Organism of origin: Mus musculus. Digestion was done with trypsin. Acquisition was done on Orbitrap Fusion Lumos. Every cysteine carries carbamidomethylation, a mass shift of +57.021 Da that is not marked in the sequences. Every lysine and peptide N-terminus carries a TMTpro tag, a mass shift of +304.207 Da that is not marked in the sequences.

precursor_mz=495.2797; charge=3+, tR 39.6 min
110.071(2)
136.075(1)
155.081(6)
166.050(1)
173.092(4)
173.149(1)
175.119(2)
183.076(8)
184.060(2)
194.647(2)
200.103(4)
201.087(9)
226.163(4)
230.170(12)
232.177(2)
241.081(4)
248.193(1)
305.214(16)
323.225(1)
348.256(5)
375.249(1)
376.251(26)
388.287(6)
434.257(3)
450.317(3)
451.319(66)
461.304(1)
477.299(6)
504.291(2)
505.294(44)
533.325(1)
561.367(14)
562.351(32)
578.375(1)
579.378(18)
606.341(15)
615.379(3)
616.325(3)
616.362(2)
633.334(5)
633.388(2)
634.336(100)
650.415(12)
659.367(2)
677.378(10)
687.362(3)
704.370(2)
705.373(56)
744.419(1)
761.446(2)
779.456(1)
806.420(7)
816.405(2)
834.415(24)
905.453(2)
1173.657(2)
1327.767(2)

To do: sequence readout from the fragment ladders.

For precursor m/z 495.2797 and charge 3+: neutral mass 1482.817 Da.

y series from the C-terminal end, starting value H2O + H+ (19.018):
y1 451.319: +432.301 = K(+304.21)
y2 579.378: +128.059 = Q
y3 650.415: +71.037 = A
y4 779.456: +129.041 = E
From the end of the y ladder to the whole peptide (MH+): 704.37 = residues left unassigned

With a proton (1.007) as the starting point, the b ladder from the N-terminus reads:
b1 376.251: +375.244 = A with the terminal +304.21
b2 505.294: +129.043 = E
b3 634.336: +129.042 = E
b4 705.373: +71.037 = A
b5 834.415: +129.042 = E
b6 905.453: +71.038 = A
Subtracting water and the last b ion from MH+: 560.36 = possibly K(+304.21) + Q

With a calculated mass of 1482.818 Da, AEEAEAQK is the matched peptide.

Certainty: 99%
Identified fragments: 451.319 -> y1+ | 226.163 -> y1++ | 579.378 -> y2+ | 650.415 -> y3+ | 779.456 -> y4+ | 376.251 -> b1+ | 505.294 -> b2+ | 634.336 -> b3+ | 705.373 -> b4+ | 834.415 -> b5+ | 905.453 -> b6+ | 561.367 -> y2-H2O+ | 562.351 -> y2-NH3+ | 633.388 -> y3-NH3+ | 761.446 -> y4-H2O+ | 616.325 -> b3-H2O+ | 687.362 -> b4-H2O+ | 816.405 -> b5-H2O+ | 348.256 -> a1+ | 477.299 -> a2+ | 606.341 -> a3+ | 677.378 -> a4+ | 806.420 -> a5+ | 173.092 -> internal EA-CO | 183.076 -> internal EA-H2O | 200.103 -> internal AQ | 201.087 -> internal EA | 305.214 -> tag ion